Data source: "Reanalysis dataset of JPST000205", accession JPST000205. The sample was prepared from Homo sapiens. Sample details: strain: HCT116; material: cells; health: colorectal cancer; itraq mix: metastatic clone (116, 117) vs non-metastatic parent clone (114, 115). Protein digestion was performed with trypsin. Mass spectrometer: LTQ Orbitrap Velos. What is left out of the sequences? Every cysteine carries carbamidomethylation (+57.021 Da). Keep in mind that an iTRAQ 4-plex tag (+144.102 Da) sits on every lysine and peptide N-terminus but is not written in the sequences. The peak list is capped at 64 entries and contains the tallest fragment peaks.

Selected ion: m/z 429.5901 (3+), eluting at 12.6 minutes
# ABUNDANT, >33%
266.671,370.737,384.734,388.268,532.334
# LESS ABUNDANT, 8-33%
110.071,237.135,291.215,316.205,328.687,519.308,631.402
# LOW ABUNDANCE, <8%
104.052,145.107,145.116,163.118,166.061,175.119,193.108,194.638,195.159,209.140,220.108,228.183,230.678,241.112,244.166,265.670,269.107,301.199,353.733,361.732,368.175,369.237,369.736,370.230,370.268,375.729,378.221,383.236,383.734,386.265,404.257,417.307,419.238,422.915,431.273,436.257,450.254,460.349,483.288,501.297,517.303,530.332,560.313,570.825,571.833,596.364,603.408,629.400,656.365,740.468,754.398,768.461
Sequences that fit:
* KDVHMPK (firm, 99%)
PTMs: only the fixed ones | Elemental formula: C49[13C]9H99N14[15N]3O13S | Error: -4.4 ppm | Share of listed intensity explained: 69% | Backbone bonds with an ion: 6 of 6 | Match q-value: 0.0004
Assignments: y1 = 291.215, y2 = 388.268, y2^2 = 194.638, y3 = 519.308, y4 = 656.365, y4^2 = 328.687, y5^2 = 378.221, b1 = 417.307, b2 = 532.334, b2^2 = 266.671, b3 = 631.402, b3^2 = 316.205, b4 = 768.461, b4^2 = 384.734, b5^2 = 450.254, y3-18 = 501.297, b4-18^2 = 375.729, a3 = 603.408, a4 = 740.468, int(VH-28) = 209.140, int(VH) = 237.135, int(HM-28) = 241.112, int(HM) = 269.107, int(VHM) = 368.175, Imm-M = 104.052, Imm-H = 110.071